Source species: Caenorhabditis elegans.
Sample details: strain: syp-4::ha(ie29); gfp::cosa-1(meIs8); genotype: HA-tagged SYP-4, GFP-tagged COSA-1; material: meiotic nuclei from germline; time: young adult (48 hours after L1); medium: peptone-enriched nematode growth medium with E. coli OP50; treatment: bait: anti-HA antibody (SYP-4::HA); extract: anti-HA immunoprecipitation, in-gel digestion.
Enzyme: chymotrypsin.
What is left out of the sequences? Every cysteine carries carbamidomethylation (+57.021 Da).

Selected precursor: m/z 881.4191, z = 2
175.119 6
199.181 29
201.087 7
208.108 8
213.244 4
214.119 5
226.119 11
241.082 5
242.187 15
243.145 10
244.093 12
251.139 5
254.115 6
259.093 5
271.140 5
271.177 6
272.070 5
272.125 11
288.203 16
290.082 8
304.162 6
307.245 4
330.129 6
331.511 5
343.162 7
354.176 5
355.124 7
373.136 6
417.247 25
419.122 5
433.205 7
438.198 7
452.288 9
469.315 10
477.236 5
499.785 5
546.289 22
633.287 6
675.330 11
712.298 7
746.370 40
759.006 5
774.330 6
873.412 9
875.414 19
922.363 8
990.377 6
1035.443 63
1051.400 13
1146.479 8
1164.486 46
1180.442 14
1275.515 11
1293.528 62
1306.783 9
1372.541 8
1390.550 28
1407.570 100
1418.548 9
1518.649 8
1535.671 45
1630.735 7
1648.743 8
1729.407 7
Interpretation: LLKNEECEAEEERL (99%)
Calculated monoisotopic mass: 1760.8251 Da; Bonds covered: 13 of 13; Observed mass: 1760.824 Da
Fragment annotation:
mz,ion
288.203,y2
417.247,y3
546.289,y4
675.330,y5
746.370,y6
875.414,y7
1035.443,y8
1164.486,y9
1293.528,y10
1407.570,y11
1535.671,y12
1648.743,y13
469.315,b4
1630.735,b13
271.177,y2-NH3
1146.479,y9-H2O
1275.515,y10-H2O
1390.550,y11-NH3
1518.649,y12-NH3
452.288,b4-NH3
199.181,a2
201.087,int EA
241.082,int EE-H2O
242.187,int LK
243.145,int KN
244.093,int NE
259.093,int EE
272.070,int EC-H2O
290.082,int EC
330.129,int EAE
355.124,int NEE-H2O
373.136,int NEE
419.122,int EEC